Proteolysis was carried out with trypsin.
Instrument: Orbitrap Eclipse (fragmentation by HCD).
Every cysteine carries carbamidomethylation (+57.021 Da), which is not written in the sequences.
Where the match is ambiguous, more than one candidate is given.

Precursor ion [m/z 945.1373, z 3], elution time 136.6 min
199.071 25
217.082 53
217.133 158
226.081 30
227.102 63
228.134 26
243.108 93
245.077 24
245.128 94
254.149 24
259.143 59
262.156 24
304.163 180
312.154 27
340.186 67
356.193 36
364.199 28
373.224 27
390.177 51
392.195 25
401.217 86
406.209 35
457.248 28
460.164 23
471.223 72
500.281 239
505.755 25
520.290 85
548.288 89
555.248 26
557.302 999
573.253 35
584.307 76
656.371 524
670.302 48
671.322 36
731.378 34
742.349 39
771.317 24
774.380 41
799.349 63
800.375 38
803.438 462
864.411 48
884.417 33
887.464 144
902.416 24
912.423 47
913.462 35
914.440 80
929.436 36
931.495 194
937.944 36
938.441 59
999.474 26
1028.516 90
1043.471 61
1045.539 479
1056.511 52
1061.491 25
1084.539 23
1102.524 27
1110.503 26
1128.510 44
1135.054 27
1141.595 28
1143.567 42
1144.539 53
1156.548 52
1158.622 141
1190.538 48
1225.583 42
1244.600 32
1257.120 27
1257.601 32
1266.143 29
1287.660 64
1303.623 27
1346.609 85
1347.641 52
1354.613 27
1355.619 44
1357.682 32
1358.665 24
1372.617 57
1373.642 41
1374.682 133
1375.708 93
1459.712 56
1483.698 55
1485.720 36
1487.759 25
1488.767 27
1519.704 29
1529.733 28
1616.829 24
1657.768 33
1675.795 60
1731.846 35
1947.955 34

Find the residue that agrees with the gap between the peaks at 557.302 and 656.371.
Here the gap is 99.069, a match for valine (V) with its residue mass of 99.068.

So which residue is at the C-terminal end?
Arginine, i.e. R.

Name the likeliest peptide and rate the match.
1. GVFPFPEISQDELSEINQFVGPVER | confident, 99%

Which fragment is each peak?
int. SE-H2O (199.071); int. SE (217.082); int. FP-CO (217.133); int. PE (227.102); int. IN (228.134); int. NQ (243.108); int. DE (245.077); int. FP (245.128); int. VGP (254.149); b3 (304.163); int. PEI (340.186); int. INQ (356.193); a4 (373.224); int. NQF (390.177); int. FPF (392.195); b4 (401.217); y8-H2O^2 (457.248); int. SQDE (460.164); int. PFPE (471.223); y4 (500.281); a5 (520.290); b5 (548.288); y5 (557.302); int. PFPEI (584.307); y6 (656.371); int. PEISQD (670.302); b7 (774.380); y7 (803.438); b8 (887.464); y8 (931.495); y9-NH3 (1028.516); y9 (1045.539); b10-H2O (1084.539); y20-NH3^2 (1135.054); y10-NH3 (1141.595); y20^2 (1143.567); y10 (1158.622); y22-NH3^2 (1257.120); y11 (1287.660); b12 (1346.609); y12-NH3 (1357.682); y12 (1374.682); b13 (1459.712); y14 (1616.829); b15-H2O (1657.768); b15 (1675.795); y15 (1731.846)

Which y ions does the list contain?
y4, y5, y6, y7, y8, y9, y10, y11, y12, y14, y15 and y20.

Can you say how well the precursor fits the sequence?
The calculated m/z comes out at 945.1396, for an error of -2.5 ppm.

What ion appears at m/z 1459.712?
What appears at m/z 1459.712 is b13, namely the first 13 residues (GVFPFPEISQDEL), charge 1+.